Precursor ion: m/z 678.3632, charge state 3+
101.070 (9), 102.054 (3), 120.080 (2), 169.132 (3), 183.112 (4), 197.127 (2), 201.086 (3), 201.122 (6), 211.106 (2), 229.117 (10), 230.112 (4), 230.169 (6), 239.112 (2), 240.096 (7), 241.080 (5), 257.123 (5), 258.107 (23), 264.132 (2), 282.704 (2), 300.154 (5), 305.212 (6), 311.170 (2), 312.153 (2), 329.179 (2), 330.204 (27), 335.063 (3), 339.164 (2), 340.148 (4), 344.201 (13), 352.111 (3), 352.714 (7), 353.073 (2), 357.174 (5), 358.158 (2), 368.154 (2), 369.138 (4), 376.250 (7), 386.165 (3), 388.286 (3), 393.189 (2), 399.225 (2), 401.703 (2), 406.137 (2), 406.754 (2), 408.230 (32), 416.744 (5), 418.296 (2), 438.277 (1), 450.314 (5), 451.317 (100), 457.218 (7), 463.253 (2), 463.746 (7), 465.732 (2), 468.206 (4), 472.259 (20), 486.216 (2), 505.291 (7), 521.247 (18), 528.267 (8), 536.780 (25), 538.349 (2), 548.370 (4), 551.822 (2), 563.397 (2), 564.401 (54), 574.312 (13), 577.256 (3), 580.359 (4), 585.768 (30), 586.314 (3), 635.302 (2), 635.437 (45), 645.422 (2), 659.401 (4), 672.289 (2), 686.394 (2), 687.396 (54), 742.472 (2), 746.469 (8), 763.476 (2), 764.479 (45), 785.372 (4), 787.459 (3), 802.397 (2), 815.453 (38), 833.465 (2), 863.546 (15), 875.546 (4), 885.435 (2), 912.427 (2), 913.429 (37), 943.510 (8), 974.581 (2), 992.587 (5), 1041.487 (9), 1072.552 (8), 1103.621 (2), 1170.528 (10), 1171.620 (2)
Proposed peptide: [TMTpro]-AES[Phospho]LQQEVEALK[TMTpro], probability 99%
Mods: a TMTpro tag on the N-terminus, phosphorylation on S3 and a TMTpro tag on K12
Chemical formula: C73[13C]14H148N17[15N]4O31P
Monoisotopic mass: 2032.0739 Da
Bonds covered: 11 of 11
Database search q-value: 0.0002
Neutral mass: 2032.068 Da
Residues whose order the peaks leave open: none
Peak assignments: 451.317 is y(1), 564.401 is y(2), 282.704 is y(2)++, 635.437 is y(3), 764.479 is y(4), 863.546 is y(5), 992.587 is y(6), 376.250 is b(1), 505.291 is b(2), 672.289 is b(3), 785.372 is b(4), 913.429 is b(5), 1041.487 is b(6), 1170.528 is b(7), 746.469 is y(4)-H2O, 974.581 is y(6)-H2O, 1103.621 is y(7)-NH3, 551.822 is y(7)-H2O++, 574.312 is b(3)-H3PO4, 687.396 is b(4)-H3PO4, 815.453 is b(5)-H3PO4, 943.510 is b(6)-H3PO4, 1072.552 is b(7)-H3PO4, 1171.620 is b(8)-H3PO4, 885.435 is a(5), 201.086 is internal-EA, 201.122 is internal-EV-CO, 211.106 is internal-EV-H2O, 229.117 is internal-EV, 230.112 is internal-QE-CO, 240.096 is internal-QE-H2O, 257.123 is internal-QQ, 258.107 is internal-QE, 300.154 is internal-VEA, 339.164 is internal-QEV-H2O, 340.148 is internal-EVE-H2O, 357.174 is internal-QEV, 358.158 is internal-EVE, 368.154 is internal-QQE-H2O, 386.165 is internal-QQE, 486.216 is internal-QEVE, 101.070 is imm Q, 102.054 is imm E, 305.212 is intact tag

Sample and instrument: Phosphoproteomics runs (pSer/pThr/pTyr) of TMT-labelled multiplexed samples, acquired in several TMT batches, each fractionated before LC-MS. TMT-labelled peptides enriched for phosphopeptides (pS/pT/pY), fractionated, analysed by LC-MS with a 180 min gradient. Sample details: fraction: 5. Cleaved with trypsin. The fragmentation method was HCD.